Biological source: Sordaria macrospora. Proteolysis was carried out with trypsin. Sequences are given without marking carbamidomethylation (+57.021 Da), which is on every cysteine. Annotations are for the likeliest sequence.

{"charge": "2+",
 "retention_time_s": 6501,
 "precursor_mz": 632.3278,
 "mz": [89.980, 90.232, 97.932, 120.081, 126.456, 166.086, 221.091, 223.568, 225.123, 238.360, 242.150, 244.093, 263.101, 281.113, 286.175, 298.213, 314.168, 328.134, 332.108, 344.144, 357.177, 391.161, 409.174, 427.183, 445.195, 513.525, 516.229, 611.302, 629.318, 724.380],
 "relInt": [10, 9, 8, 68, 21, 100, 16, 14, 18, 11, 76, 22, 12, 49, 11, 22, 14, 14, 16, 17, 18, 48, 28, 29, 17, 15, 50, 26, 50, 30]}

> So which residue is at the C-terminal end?
That is phenylalanine (F).

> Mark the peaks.
y1 (166.09), y2 (281.11), y3 (409.17), b3 (344.14), b4 (445.20), b6 (629.32), y2-H2O (263.10), y3-H2O (391.16), b4-H2O (427.18), b6-H2O (611.30), b7-H2O (724.38), int(LQ) (242.15), int(QD) (244.09), int(TLA) (286.18), int(LAL) (298.21), int(DDT) (332.11), int(LQD) (357.18), imm. F (120.08)

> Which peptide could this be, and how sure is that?
IDDTLALLQDF, probability 99%

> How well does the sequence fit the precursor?
Calculation gives m/z 632.3270, hence an error of +1.3 ppm.

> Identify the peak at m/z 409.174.
Peak at m/z 409.174, assigned y3: the last 3 residues (QDF), charge 1+.

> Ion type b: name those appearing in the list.
b3, b4 and b6.

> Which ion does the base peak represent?
At m/z 166.086 the ion is y1, which denotes the last residue (F), charge 1+.